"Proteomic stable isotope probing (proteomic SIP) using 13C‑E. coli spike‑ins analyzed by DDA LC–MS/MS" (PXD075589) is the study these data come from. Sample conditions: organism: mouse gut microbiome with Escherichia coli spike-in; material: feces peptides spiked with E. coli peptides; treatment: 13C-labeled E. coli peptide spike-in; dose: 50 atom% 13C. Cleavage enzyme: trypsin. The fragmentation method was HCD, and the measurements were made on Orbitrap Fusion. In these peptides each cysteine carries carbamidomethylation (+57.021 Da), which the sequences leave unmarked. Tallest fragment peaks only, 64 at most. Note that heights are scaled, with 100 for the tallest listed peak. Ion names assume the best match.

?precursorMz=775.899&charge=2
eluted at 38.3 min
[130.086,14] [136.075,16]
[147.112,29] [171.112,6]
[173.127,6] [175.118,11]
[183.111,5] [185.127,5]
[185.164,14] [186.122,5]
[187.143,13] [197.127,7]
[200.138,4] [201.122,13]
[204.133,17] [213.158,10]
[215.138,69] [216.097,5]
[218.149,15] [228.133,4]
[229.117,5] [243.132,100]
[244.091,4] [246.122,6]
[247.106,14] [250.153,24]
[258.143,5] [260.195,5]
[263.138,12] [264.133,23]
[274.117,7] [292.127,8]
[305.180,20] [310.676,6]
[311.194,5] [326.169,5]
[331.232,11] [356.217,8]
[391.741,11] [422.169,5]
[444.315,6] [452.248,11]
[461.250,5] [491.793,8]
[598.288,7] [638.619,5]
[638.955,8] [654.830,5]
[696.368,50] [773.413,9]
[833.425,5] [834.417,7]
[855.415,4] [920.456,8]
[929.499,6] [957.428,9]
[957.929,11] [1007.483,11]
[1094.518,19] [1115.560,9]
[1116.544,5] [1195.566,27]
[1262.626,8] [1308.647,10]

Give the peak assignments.
y1-NH3+ (130.086), y1+ (147.112), y2-H2O+ (186.122), y2+ (204.133), a2+ (215.138), b2+ (243.132), y3+ (305.180), b3+ (356.217), y4+ (452.248), y11++ (598.288), y12++ (654.830), y6+ (696.368), y7+ (833.425), b8+ (855.415), y8+ (920.456), y9+ (1007.483), y10+ (1094.518), y11+ (1195.566), y12+ (1308.647)

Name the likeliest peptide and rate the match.
LEITSSSHPFFTGK - confident, 99%

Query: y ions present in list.
y1, y2, y3, y4, y6, y7, y8, y9, y10, y11 and y12.

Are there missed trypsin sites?
None present.